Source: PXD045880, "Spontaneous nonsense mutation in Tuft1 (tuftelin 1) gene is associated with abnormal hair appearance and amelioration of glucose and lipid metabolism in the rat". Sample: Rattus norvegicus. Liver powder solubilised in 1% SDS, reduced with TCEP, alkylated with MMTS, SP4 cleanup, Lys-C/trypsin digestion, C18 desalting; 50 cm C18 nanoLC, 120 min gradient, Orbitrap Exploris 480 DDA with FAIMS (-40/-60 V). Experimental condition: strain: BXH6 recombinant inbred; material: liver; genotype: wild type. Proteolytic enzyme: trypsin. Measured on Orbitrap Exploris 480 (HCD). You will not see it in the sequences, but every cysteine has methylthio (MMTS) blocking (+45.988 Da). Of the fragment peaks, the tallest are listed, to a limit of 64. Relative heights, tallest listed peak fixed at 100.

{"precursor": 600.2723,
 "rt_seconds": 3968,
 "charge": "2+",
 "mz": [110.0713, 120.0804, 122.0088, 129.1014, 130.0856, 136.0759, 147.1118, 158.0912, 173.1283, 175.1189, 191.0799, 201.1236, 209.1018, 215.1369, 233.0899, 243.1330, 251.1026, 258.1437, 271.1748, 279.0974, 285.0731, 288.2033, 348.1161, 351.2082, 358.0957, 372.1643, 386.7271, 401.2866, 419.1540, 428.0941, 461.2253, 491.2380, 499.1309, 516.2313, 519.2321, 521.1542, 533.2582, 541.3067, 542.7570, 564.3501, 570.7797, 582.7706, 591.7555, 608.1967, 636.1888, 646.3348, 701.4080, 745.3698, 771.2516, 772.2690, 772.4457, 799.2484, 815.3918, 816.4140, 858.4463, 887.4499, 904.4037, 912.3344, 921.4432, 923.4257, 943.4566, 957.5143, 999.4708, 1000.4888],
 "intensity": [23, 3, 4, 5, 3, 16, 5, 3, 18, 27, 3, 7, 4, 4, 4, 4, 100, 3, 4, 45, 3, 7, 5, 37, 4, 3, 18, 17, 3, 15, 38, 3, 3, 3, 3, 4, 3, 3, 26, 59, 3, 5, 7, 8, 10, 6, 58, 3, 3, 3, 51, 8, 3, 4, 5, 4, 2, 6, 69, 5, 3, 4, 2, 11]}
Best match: DYCAHYLIR
Confidence: 99%
Modified residues: only the fixed ones
Elemental formula: C53H78N14O14S2
Calculated mass: 1198.5263 Da
Mass error: +3.1 ppm
Matched intensity: 80%
Backbone bonds with an ion: 8 of 8
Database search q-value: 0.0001
Protein match: NADH dehydrogenase [ubiquinone] 1 beta subcomplex subunit 7 (Ndufb7, D3ZLT1)
Protein positions: 57-65
Organism: Rattus norvegicus
Precursor neutral mass: 1198.530 Da
Residues the ladder does not order: none
Annotation: y1 (175.1189), y2 (288.2033), y3 (401.2866), y4 (564.3501), y5 (701.4080), y5^2 (351.2082), y6 (772.4457), y6^2 (386.7271), y7 (921.4432), y7^2 (461.2253), y8^2 (542.7570), b2 (279.0974), b3 (428.0941), b4 (499.1309), b5 (636.1888), b6 (799.2484), b7 (912.3344), y1-NH3 (158.0912), y2-NH3 (271.1748), a2 (251.1026), a5 (608.1967), precursor-NH3^2 (591.7555), internal-AH (209.1018), internal-AHY (372.1643), imm H (110.0713), imm Y (136.0759)